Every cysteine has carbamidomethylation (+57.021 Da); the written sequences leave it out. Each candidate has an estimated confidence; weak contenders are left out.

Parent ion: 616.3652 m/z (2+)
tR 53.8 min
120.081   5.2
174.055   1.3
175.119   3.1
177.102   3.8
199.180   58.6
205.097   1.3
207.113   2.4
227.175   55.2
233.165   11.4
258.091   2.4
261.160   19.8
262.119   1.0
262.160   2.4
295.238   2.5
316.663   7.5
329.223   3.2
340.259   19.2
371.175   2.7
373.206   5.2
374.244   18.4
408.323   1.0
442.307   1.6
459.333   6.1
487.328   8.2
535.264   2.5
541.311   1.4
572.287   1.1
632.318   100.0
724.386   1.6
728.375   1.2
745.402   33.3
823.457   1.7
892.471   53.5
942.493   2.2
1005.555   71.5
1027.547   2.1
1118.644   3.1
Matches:
  IILFLPCISR - near certain
Modified residues: only the fixed ones; Formula: C58H98N14O13S; Error: -0.0 ppm; Explained intensity: 94%; Cleavages seen: 7 of 9; Observed mass: 1230.716 Da
Annotation:
  632.318 y5
  1005.555 y8
  199.180 a2
  227.175 b2
  892.471 y7
  745.402 y6
  261.160 internal-LF
  340.259 b3
  374.244 internal-ILF
  233.165 internal-LF-CO
  487.328 b4
  316.663 y5^2+
  459.333 a4
  120.081 immonium F
  373.206 y6^2+
  1118.644 y9
  175.119 y1
  371.175 internal-LPC
  535.264 y4
  258.091 internal-PC
  728.375 y6-NH3

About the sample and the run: Sample conditions: run type: standard. The spectra were recorded with HCD fragmentation. The peptides are synthetic standards.